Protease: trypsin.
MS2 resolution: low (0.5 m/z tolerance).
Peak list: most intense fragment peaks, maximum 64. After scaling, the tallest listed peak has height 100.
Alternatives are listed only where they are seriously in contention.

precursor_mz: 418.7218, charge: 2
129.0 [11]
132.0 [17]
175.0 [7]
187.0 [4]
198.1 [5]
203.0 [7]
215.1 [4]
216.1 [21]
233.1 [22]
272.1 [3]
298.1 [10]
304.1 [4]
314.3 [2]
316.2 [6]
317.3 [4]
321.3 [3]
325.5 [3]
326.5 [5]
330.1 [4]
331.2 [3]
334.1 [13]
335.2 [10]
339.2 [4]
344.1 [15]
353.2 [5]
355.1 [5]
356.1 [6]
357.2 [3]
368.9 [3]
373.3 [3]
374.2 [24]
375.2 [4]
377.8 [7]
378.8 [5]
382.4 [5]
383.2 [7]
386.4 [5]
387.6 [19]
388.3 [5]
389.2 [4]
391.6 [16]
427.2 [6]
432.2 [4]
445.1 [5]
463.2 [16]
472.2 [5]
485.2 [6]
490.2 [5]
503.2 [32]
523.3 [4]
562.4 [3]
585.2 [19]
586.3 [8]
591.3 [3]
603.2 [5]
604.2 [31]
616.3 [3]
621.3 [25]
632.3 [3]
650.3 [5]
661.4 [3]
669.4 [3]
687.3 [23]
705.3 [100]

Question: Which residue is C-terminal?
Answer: L/I, that is, leucine or isoleucine.

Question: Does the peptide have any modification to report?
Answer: No reportable modification.

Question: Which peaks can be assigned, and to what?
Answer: 132.0 y1 +L | 233.1 y2 +T | 334.1 y3 +T | 463.2 y4 +E | 621.3 y6 +GT | 216.1 b2 +SK | 374.2 b4 +GT | 503.2 b5 +E | 604.2 b6 +T | 705.3 b7 +T | 215.1 y2-H2O | 316.2 y3-H2O | 603.2 y6-H2O | 198.1 b2-H2O | 356.1 b4-H2O | 485.2 b5-H2O | 687.3 b7-H2O

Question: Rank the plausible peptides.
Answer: SKGTETTL (near certain, 99%)

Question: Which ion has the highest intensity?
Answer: m/z 705.3 = b7; the first 7 residues (SKGTETT), charge 1+.

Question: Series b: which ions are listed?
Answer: b2, b4, b5, b6 and b7.

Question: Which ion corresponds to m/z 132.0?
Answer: The identity of the m/z 132.0 peak is y1: the last residue (L), charge 1+.

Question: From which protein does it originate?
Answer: Anion exchange protein (Slc4a4, E9Q8N8, Mus musculus), residues 1087 to 1094.